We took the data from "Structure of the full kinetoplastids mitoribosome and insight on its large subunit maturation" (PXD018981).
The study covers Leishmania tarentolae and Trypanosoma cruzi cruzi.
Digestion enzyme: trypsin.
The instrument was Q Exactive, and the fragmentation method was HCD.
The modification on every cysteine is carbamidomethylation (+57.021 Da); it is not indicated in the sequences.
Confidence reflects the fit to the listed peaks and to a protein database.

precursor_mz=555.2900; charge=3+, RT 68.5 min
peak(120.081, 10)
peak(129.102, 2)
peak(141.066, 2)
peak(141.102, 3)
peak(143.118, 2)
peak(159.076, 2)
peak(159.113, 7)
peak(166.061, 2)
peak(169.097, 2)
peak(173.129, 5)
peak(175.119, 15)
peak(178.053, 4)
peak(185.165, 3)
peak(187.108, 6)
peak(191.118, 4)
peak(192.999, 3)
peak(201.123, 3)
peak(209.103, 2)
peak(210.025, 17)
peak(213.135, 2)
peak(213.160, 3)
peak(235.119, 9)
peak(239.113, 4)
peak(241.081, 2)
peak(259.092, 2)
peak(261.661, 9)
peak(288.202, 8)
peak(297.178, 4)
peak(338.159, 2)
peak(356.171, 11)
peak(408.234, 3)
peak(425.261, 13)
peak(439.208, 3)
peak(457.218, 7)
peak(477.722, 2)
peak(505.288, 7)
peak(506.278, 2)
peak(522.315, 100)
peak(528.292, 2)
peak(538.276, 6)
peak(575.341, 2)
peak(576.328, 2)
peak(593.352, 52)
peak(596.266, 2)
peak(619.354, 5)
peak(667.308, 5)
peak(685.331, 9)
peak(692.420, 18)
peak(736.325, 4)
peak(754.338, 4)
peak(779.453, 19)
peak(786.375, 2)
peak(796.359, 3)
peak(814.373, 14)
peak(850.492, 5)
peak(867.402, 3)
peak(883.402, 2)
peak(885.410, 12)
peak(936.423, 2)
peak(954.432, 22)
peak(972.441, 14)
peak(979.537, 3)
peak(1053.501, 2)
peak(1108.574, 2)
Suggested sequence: FAHTVEEASVAPHLR
ID confidence: 99%
Modified residues: none
Formula: C74H114N22O22
Calculated mass: 1662.8478 Da
Intensity explained: 87%
Cleavages seen: 12 of 14
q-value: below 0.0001
Protein match: Uncharacterized protein (LtaPh_3510000, A0A640KYG1)
Taxon: Leishmania tarentolae
Measured neutral mass: 1662.848 Da
Order not fixed by the main ion series: F1-H3
Annotated peaks:
imm(F) 120.081
internal-AS-H2O 141.066
internal-AP-CO 141.102
internal-AS 159.076
internal-SV-CO 159.113
internal-AP 169.097
internal-TV-CO 173.129
y1 175.119
internal-SV 187.108
a2 191.118
internal-TV 201.123
internal-AH 209.103
y3^2+ 213.135
internal-PH 235.119
internal-HT 239.113
internal-EE-H2O 241.081
internal-EE 259.092
y4^2+ 261.661
y2 288.202
y5^2+ 297.178
b3-H2O 338.159
b3 356.171
y3-NH3 408.234
y3 425.261
b4-H2O 439.208
b4 457.218
b9-H2O^2+ 477.722
y4-NH3 505.288
y4 522.315
b5-H2O 538.276
y5-NH3 576.328
y5 593.352
b6 685.331
y6 692.420
y7 779.453
a7 786.375
b7-H2O 796.359
b7 814.373
y8 850.492
b8-H2O 867.402
b8 885.410
b9-H2O 954.432
b9 972.441
y9 979.537
b10-H2O 1053.501
y10 1108.574